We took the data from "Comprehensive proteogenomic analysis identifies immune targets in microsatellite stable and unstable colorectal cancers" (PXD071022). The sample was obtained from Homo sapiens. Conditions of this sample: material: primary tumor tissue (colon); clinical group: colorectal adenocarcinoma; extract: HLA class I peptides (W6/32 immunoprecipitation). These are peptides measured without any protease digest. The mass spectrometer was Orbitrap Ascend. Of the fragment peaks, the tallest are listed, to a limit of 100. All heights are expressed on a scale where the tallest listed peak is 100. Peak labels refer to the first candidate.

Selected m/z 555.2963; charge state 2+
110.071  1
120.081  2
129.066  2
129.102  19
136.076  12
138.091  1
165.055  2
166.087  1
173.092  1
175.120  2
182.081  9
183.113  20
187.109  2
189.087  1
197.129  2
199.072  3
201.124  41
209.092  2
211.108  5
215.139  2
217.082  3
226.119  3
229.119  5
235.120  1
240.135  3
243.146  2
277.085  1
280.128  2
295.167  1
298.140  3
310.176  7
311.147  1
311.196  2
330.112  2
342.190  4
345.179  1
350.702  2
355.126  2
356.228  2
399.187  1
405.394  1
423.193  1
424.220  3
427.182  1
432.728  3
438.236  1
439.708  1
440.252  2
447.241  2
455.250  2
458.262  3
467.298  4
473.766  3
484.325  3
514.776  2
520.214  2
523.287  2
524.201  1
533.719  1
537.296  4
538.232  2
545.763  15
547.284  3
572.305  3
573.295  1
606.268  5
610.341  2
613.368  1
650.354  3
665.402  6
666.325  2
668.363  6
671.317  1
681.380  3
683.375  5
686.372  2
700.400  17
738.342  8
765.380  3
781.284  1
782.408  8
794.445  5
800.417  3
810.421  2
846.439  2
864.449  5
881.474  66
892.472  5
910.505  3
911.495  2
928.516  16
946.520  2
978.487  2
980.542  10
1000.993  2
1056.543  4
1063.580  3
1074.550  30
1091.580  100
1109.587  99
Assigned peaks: [(182.08, "y1 +Y"), (310.18, "y2 +K"), (424.22, "y3 +N"), (537.30, "y4 +L"), (665.40, "y5 +K"), (794.45, "y6 +E"), (881.47, "y7 +S"), (980.54, "y8 +V"), (229.12, "b2 +EV"), (573.30, "b5 +SEK"), (686.37, "b6 +L"), (800.42, "b7 +N"), (928.52, "b8 +K"), (864.45, "y7-NH3"), (432.73, "y7-NH3^2"), (211.11, "b2-H2O"), (298.14, "b3-H2O"), (427.18, "b4-H2O"), (668.36, "b6-H2O"), (782.41, "b7-H2O"), (910.51, "b8-H2O"), (911.50, "b8-NH3"), (201.12, "a2"), (1109.59, "precursor"), (345.18, "int SEK"), (356.23, "int KLN"), (458.26, "int SEKL"), (484.33, "int KLNK"), (136.08, "imm Y")]
Peptide: EVSEKLNKY 99%
Chemical formula: C49H80N12O17; Mass error: +1.4 ppm; Share of listed intensity explained: 49%; Backbone bonds with an ion: 8 of 8; Protein: E3 ubiquitin-protein ligase UBR5 (UBR5, O95071); Measured neutral mass: 1108.578 Da